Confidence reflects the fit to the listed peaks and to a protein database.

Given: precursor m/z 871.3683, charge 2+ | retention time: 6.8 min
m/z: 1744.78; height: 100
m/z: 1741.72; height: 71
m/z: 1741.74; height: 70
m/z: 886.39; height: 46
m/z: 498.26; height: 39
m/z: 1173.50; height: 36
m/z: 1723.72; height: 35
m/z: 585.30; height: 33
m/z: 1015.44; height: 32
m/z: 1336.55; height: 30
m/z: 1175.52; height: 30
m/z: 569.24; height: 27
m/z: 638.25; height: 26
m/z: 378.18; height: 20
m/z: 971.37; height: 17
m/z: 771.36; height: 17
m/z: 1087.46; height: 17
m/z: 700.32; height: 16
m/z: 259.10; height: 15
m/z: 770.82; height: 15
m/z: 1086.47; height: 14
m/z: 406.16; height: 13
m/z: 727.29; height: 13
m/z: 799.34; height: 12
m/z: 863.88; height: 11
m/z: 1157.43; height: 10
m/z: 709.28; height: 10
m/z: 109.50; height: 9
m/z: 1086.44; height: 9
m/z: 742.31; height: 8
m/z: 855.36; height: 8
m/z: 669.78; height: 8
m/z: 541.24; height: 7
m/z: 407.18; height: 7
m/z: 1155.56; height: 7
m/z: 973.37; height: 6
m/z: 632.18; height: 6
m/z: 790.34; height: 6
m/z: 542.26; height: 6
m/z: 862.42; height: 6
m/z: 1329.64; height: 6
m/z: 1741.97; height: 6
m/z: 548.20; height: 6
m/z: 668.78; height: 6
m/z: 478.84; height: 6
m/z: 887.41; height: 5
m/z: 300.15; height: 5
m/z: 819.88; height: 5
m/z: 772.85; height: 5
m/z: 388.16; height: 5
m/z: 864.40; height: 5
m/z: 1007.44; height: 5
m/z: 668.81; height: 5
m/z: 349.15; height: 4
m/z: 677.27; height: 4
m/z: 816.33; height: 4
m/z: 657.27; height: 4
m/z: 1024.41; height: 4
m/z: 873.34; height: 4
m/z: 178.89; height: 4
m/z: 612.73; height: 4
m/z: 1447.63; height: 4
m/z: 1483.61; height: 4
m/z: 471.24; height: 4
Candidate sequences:
* (+57.02)-SGGFYSAEDADSPPER [0.75]
Measured neutral mass: 1740.722 Da
Ion assignments:
  259.10 b3+
  378.18 a4+
  388.16 b4-H2O+
  406.16 b4+
  498.26 y4+
  569.24 b5+
  585.30 y5+
  638.25 b6-H2O+
  668.78 y12++
  700.32 y6+
  709.28 b7-H2O+
  727.29 b7+
  742.31 y13++
  770.82 y14++
  771.36 y7+
  790.34 y15-H2O++
  799.34 y15++
  886.39 y8+
  971.37 b9+
  1015.44 y9+
  1024.41 b10-H2O+
  1086.47 y10+
  1157.43 b11+
  1173.50 y11+
  1336.55 y12+
  1483.61 y13+
  1741.72 p+

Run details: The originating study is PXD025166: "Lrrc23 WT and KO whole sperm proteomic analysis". Source organism: Mus musculus. Experimental condition: material: sperm; genotype: wild type; extract: urea lysate, trypsin digest. Proteins were cut into peptides with trypsin. Spectra from timsTOF Pro.